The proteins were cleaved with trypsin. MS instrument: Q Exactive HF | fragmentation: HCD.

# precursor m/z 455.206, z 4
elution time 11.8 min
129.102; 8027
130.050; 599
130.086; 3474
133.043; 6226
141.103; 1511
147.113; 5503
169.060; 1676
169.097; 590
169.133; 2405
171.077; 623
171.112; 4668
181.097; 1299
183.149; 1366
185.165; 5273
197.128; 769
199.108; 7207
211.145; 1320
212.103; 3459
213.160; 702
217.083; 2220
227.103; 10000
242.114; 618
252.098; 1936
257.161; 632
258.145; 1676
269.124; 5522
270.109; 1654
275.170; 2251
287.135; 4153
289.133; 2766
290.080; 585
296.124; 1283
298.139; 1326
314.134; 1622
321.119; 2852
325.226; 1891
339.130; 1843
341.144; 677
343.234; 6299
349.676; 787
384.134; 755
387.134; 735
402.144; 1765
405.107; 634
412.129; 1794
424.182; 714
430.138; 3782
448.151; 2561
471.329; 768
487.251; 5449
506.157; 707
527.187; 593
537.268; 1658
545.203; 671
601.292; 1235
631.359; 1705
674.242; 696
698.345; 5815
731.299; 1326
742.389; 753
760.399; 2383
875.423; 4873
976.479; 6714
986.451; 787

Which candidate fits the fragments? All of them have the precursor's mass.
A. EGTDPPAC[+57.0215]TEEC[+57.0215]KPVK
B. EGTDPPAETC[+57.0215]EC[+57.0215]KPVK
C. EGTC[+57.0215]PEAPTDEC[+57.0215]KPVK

C: EGTC[+57.0215]PEAPTDEC[+57.0215]KPVK. The b and y ions that match come to 5 for A, 5 for B and 11 for C.

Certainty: 99%
Fragment annotation: 129.10 = y1-H2O | 976.48 = y8 | 343.23 = y3 | 133.04 = immonium C(cam) | 147.11 = y1 | 875.42 = y7 | 430.14 = b4-H2O | 130.09 = y1-NH3 | 448.15 = b4 | 760.40 = y6 | 325.23 = y3-H2O | 631.36 = y5 | 169.06 = b2-H2O | 537.27 = y9++ | 270.11 = b3-H2O | 314.13 = internal-PTD | 298.14 = internal-PEA | 731.30 = internal-PTDEC[+57.0215]K | 296.12 = internal-PTD-H2O | 471.33 = y4 | 742.39 = y6-H2O | 387.13 = internal-C[+57.0215]PE | 506.16 = internal-TDEC[+57.0215] | 674.24 = b6 | 545.20 = b5 | 405.11 = internal-DEC[+57.0215] | 527.19 = b5-H2O